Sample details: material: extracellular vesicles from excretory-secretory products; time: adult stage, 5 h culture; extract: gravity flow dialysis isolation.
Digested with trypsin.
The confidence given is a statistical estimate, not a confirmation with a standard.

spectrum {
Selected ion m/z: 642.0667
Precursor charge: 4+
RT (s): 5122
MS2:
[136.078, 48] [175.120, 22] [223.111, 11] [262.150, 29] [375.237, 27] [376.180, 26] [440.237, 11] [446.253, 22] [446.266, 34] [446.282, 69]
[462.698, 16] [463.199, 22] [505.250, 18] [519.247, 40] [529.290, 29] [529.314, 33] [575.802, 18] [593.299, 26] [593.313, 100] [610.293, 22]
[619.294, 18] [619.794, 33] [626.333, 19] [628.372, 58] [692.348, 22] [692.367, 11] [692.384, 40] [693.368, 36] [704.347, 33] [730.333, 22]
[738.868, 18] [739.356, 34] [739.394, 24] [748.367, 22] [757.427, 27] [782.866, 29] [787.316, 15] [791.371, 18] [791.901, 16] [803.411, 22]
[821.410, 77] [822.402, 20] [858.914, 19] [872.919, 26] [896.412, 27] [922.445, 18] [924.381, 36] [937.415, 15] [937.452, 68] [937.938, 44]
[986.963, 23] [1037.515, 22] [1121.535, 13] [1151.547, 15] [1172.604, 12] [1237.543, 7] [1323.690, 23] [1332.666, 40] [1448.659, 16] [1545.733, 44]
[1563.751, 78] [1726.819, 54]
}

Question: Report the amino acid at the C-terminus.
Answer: Arginine, i.e. R.

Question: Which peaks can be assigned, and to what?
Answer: {"y1 +R": 175.120, "y2 +S": 262.150, "y3 +L": 375.237, "y4 +A": 446.266, "y5 +M[Oxidation]": 593.313, "y6 +V": 692.384, "y7 +E": 821.410, "b8(2+)": 462.698, "b9(2+) +L": 519.247, "b11(2+) +LS": 619.294, "b13(2+) +IG": 704.347, "b16(2+) +SSY": 872.919, "b17(2+) +E": 937.452, "b18(2+) +V": 986.963, "y6-CH4SO": 628.372, "y7-H2O": 803.411, "b11-H2O(2+)": 610.293, "b12-H2O": 1332.666, "b14-H2O(2+)": 738.868, "b14-NH3(2+)": 739.356, "b15-H2O": 1563.751, "b15-NH3(2+)": 782.866, "b16-H2O": 1726.819, "immonium Y": 136.078}

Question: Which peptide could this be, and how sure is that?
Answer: AERPM[Oxidation]EGHLLSIGSSYEVM[Oxidation]ALSR, 0.98

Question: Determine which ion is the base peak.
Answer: At m/z 593.313: y5, corresponding to the last 5 residues (MALSR), charge 1+.